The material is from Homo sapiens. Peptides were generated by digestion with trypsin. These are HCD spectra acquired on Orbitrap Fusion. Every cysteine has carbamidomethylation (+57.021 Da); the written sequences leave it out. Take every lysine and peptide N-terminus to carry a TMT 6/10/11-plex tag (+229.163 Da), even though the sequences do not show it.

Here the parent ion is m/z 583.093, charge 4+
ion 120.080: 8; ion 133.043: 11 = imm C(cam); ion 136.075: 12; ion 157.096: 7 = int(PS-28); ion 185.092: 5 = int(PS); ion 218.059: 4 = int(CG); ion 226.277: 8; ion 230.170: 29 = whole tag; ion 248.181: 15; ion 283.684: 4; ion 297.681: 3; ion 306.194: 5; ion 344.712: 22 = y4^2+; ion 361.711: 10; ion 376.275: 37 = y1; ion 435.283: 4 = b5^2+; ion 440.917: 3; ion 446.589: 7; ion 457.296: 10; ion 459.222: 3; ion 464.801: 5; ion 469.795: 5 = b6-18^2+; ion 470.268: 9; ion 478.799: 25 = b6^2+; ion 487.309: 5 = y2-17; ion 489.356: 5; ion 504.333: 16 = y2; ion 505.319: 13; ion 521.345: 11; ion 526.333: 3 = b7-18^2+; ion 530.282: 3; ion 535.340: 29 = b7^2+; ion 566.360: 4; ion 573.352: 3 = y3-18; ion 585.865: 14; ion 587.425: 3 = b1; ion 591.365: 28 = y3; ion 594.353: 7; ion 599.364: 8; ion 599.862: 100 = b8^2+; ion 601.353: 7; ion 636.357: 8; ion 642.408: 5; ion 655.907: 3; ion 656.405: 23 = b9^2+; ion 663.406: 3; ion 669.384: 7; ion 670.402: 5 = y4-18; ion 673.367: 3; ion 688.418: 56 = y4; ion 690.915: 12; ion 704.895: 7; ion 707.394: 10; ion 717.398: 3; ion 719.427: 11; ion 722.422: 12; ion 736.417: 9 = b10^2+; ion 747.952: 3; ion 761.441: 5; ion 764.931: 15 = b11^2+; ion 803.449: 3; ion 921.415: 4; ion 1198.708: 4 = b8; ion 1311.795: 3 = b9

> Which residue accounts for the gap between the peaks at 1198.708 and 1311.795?
Difference 113.087, in line with leucine or isoleucine (L/I) (residue mass 113.084).

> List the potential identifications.
KAGPGSLELCGLPSQK (0.99)

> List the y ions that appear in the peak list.
y1, y2, y3 and y4.

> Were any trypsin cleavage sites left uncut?
The number of missed sites is 1: after K1.

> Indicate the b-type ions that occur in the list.
b1, b5, b6, b7, b8, b9, b10 and b11.

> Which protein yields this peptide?
Ribosomal RNA processing protein 1 homolog B (RRP1B, Q14684), residues 574 to 589.